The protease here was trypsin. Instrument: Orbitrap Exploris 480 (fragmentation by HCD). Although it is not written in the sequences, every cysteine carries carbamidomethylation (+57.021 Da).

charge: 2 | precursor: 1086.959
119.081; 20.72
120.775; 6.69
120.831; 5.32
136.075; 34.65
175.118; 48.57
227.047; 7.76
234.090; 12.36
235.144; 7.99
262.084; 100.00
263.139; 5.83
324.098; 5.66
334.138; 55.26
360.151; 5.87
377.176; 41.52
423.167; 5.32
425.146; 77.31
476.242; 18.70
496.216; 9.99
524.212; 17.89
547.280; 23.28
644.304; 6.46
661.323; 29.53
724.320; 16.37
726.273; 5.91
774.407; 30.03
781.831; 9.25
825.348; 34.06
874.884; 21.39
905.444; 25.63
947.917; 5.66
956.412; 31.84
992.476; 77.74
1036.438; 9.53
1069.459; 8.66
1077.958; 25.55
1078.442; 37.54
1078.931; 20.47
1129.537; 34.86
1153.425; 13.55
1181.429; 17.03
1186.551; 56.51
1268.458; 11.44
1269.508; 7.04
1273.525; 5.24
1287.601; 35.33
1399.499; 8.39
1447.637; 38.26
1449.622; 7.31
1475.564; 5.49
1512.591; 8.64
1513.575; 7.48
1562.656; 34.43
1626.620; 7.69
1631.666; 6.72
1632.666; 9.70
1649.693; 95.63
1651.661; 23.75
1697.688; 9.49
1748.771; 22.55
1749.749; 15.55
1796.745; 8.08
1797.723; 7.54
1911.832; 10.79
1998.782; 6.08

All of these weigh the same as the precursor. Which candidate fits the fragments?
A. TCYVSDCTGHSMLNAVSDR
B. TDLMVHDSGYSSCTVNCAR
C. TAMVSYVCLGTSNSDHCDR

The answer is A. Ion matches (b and y): 34 for A, 4 for B and 3 for C.

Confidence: 99%
Identified fragments: 136.08 -> Imm-Y, 175.12 -> y1, 234.09 -> a2, 235.14 -> YV-28 internal, 262.08 -> b2, 263.14 -> YV internal, 324.10 -> CY internal, 360.15 -> y3-17, 377.18 -> y3, 423.17 -> CYV internal, 425.15 -> b3, 476.24 -> y4, 496.22 -> a4, 524.21 -> b4, 547.28 -> y5, 644.30 -> y12^2, 661.32 -> y6, 724.32 -> y13^2, 726.27 -> b6, 774.41 -> y7, 781.83 -> y14^2, 825.35 -> y15^2, 874.88 -> y16^2, 905.44 -> y8, 956.41 -> y17^2, 992.48 -> y9, 1036.44 -> y18^2, 1077.96 -> precursor-18^2, 1078.44 -> precursor-17^2, 1129.54 -> y10, 1181.43 -> b10, 1186.55 -> y11, 1268.46 -> b11, 1287.60 -> y12, 1399.50 -> b12, 1447.64 -> y13, 1512.59 -> b13, 1562.66 -> y14, 1626.62 -> b14, 1631.67 -> y15-18, 1632.67 -> y15-17, 1649.69 -> y15, 1748.77 -> y16, 1796.75 -> b16, 1911.83 -> y17, 1998.78 -> b18